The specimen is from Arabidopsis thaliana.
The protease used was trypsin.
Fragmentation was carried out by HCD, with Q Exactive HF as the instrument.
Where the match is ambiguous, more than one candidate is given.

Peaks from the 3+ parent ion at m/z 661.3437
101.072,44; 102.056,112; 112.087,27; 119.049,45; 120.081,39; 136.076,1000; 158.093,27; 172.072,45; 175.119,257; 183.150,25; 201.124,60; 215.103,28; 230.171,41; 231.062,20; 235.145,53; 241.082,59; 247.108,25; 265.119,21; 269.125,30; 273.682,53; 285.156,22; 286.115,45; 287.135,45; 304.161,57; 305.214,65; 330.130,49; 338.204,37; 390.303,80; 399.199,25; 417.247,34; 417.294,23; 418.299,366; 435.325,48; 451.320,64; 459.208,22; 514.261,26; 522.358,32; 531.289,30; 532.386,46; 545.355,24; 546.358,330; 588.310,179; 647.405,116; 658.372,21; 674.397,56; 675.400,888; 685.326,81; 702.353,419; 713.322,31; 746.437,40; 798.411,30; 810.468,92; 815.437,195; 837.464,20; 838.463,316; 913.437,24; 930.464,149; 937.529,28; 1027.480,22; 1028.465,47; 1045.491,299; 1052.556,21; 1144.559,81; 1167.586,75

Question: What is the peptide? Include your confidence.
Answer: (tmtpro)-LQEYVDDINGNIER
Confidence: 0.99

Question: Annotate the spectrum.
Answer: Q immonium 101.072, E immonium 102.056, R-17 immonium 112.087, Y immonium 136.076, y1-17 158.093, NG internal 172.072, y1 175.119, VD internal 215.103, DD internal 231.062, ING internal 285.156, NGN internal 286.115, y2-17 287.135, y2 304.161, intact tag 305.214, VDD internal 330.130, a1 390.303, INGN internal 399.199, y3 417.247, b1 418.299, y4-17 514.261, y4 531.289, b2 546.358, y5 588.310, a3 647.405, b3-17 658.372, b3 675.400, y6-17 685.326, y6 702.353, y7-17 798.411, a4 810.468, y7 815.437, b4 838.463, y8-17 913.437, y8 930.464, b5 937.529, y9-18 1027.480, y9-17 1028.465, y9 1045.491, b6 1052.556, y10 1144.559, b7 1167.586

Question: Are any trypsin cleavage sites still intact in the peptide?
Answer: No missed sites.

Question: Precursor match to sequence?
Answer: m/z calculated: 661.3432. Resulting error: +0.8 ppm.